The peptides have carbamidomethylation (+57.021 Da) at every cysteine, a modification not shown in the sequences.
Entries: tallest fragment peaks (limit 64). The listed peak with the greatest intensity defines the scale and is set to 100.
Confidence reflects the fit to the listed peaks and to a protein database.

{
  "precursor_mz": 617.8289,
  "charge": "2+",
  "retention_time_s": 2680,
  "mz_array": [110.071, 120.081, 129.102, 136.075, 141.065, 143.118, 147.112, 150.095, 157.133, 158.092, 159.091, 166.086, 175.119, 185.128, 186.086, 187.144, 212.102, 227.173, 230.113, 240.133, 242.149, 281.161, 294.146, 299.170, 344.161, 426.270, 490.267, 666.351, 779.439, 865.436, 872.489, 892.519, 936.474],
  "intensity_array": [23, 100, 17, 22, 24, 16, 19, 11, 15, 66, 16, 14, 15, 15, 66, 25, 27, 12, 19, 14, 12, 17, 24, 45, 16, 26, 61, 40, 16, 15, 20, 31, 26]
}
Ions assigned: y1 +K 147.112; y2 +M(ox) 294.146; y4 +PV 490.267; y8 936.474; b2 +NA 186.086; b3 +L 299.170; y1-H2O 129.102; y4-CH4SO 426.270; y8-CH4SO 872.489; b3-H2O 281.161; a2 158.092; internal-AL-CO 157.133; internal-AL 185.128; internal-PVM(ox) 344.161; F immonium 120.081
Sequences that fit:
  NALADFLPVM(ox)K (confident, 99%)
Chemical formula: C56H91N13O16S
Monoisotopic mass: 1233.6427 Da
Intensity explained: 60%
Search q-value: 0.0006
From protein: Mediator of RNA polymerase II transcription subunit 23 (MED23, Q9ULK4)
Organism: Homo sapiens
Order taken from the database: N1-A2, A4-L7, P8-V9

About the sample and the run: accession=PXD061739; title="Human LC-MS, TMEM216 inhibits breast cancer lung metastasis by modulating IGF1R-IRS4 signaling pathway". The material is from Homo sapiens. Sample conditions: strain: 293FT; material: cells; genotype: Flag-TMEM216 expression; treatment: Flag pull-down, bait TMEM216; extract: anti-Flag affinity eluate, SDS-PAGE gel band. Enzyme: trypsin. Acquired on Q Exactive with HCD.